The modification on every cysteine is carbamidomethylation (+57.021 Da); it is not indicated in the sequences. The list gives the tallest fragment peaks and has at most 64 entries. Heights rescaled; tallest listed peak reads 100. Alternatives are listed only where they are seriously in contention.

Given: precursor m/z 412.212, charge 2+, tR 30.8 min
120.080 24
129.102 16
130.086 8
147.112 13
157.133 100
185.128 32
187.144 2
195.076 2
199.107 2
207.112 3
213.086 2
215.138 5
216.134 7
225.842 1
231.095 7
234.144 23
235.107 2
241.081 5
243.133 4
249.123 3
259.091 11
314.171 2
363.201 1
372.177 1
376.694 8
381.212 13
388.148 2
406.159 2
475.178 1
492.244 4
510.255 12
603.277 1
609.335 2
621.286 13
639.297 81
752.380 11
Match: ALEEFSK
P(correct): 0.99
PTMs: none; Formula: C37H58N8O13; Calculated monoisotopic mass: 822.4123 Da; Explained intensity: 95%; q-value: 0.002; From protein: SWI/SNF complex subunit SMARCC2 (SMARCC2, Q8TAQ2); Protein positions: 696-702; Species: Homo sapiens; Measured neutral mass: 822.409 Da; Termini: one end was not made by the enzyme
Fragment matches:
147.112  y1 +K
234.144  y2 +S
381.212  y3 +F
510.255  y4 +E
639.297  y5 +E
752.380  y6 +L
376.694  y6^2+
185.128  b2 +AL
314.171  b3 +E
129.102  y1-H2O
130.086  y1-NH3
216.134  y2-H2O
363.201  y3-H2O
492.244  y4-H2O
621.286  y5-H2O
157.133  a2
207.112  int FS-CO
215.138  int LE-CO
235.107  int FS
241.081  int EE-H2O
243.133  int LE
259.091  int EE
372.177  int LEE
388.148  int EEF-H2O
406.159  int EEF
120.080  imm F

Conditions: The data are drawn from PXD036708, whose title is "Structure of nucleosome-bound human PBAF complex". The origin of the sample is Homo sapiens. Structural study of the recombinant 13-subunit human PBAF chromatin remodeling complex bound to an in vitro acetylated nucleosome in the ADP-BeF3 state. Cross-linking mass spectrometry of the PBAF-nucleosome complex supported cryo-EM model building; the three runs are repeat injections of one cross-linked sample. Conditions of this sample: strain: Expi293F; material: purified recombinant PBAF complex bound to acetylated nucleosome; treatment: DSS cross-linking with ADP-BeF3. Enzyme used for proteolysis: trypsin. Spectra were recorded on Q Exactive using HCD fragmentation.